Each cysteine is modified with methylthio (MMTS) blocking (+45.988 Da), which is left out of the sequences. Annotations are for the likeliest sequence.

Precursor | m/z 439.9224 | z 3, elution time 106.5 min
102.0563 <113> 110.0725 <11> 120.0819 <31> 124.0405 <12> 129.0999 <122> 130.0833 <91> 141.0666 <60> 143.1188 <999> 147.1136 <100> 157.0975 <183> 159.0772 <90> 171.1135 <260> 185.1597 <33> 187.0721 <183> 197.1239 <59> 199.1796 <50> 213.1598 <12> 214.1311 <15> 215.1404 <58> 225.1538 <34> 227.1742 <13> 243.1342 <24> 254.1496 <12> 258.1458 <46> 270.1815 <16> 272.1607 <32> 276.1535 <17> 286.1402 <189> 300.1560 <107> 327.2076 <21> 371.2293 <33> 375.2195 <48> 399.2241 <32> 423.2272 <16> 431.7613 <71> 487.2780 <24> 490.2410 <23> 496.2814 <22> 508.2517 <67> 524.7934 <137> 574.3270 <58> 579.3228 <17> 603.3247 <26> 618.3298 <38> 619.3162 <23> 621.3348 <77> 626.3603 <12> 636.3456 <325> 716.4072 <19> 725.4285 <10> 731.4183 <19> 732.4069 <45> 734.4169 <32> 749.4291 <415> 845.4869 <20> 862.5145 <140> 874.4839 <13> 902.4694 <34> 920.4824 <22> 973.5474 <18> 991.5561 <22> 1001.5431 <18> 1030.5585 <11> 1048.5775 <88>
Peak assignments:
147.1136  y1 +K
276.1535  y2 +E
423.2272  y3 +F
579.3228  y4 +R
636.3456  y5 +G
749.4291  y6 +I
375.2195  y6^2
862.5145  y7 +I
431.7613  y7^2
991.5561  y8 +E
496.2814  y8^2
1048.5775  y9 +G
524.7934  y9^2
574.3270  y10^2 +V
171.1135  b2 +GL
270.1815  b3 +V
258.1458  y2-H2O
618.3298  y5-H2O
619.3162  y5-NH3
731.4183  y6-H2O
732.4069  y6-NH3
845.4869  y7-NH3
973.5474  y8-H2O
487.2780  y8-H2O^2
1030.5585  y9-H2O
143.1188  a2
157.0975  internal-VG
159.0772  internal-GE-CO
187.0721  internal-GE
199.1796  internal-II-CO
213.1598  internal-LV
214.1311  internal-GR
215.1404  internal-EI-CO
227.1742  internal-II
243.1342  internal-EI
286.1402  internal-VGE
300.1560  internal-GEI
399.2241  internal-LVGE
490.2410  internal-GRFE
102.0563  Imm-E
120.0819  Imm-F
First choice: GLVGEIIGRFEK
Est. probability: 99%
Modifications: none
Formula: C60H100N16O17
Calculated monoisotopic mass: 1316.7452 Da
Bonds covered: 10 of 11
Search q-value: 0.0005
Protein match: Nucleoside diphosphate kinase (KY290_019527, A0ABQ7VHA0)
Location: 16-27
Neutral mass: 1316.745 Da
Order not shown by the fragments: G1-L2

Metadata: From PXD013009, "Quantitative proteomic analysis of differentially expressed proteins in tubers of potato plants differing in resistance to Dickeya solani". organism=Solanum tuberosum. The sample: material: tuber tissue. Digestion enzyme: trypsin. The data come from Q Exactive.